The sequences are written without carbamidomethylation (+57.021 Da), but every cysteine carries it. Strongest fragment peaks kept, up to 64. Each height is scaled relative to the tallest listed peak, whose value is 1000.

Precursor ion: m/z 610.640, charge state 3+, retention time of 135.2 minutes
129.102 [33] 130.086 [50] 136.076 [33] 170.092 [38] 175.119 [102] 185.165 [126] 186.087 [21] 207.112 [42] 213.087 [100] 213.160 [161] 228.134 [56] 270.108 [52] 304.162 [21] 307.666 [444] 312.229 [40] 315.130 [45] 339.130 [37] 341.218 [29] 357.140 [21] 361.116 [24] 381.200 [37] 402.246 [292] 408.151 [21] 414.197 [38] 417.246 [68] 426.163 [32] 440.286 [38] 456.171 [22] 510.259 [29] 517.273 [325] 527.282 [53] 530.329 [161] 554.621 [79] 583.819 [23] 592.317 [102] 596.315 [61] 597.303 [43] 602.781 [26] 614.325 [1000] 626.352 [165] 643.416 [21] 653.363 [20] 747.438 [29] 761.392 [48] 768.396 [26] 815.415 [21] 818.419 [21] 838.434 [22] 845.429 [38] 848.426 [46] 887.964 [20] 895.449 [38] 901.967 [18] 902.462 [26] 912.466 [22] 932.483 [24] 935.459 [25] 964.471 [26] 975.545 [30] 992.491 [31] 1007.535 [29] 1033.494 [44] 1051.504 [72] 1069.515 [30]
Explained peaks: 175.12 (y1+), 402.25 (y4+), 517.27 (y5+), 614.33 (y6+), 307.67 (y6++), 761.39 (y7+), 381.20 (y7++), 848.43 (y8+), 935.46 (y9+), 602.78 (y12++), 213.16 (b2+), 312.23 (b3+), 440.29 (b4+), 626.35 (b6+), 838.43 (b8+), 895.45 (b9+), 1069.52 (b11+), 596.32 (y6-H2O+), 597.30 (y6-NH3+), 964.47 (b10-H2O+), 1051.50 (b11-H2O+), 185.17 (a2+), 186.09 (internal QG), 213.09 (internal PD), 228.13 (internal VQ), 270.11 (internal PDG), 315.13 (internal QGE), 341.22 (internal LVQ), 357.14 (internal PDGS), 414.20 (internal VQGE)
Rank 1: VLVQGEPDGSSFPS[Formyl]GGIR
Match probability: 0.90
Other candidates: none in contention
PTMs: formylation on S14
Chemical formula: C79H124N22O28
Calculated mass: 1828.8955 Da
Explained intensity: 73%
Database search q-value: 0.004
Neutral mass: 1828.898 Da
Order not fixed by the main ion series: V1-L2, G5-E6, P7-D8, G15-I17

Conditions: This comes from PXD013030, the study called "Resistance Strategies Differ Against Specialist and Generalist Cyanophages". Recorded for this sample: organism: Synechococcus; treatment: cyanophage infection. enzyme=trypsin. Instrument = Q Exactive; fragmentation = HCD.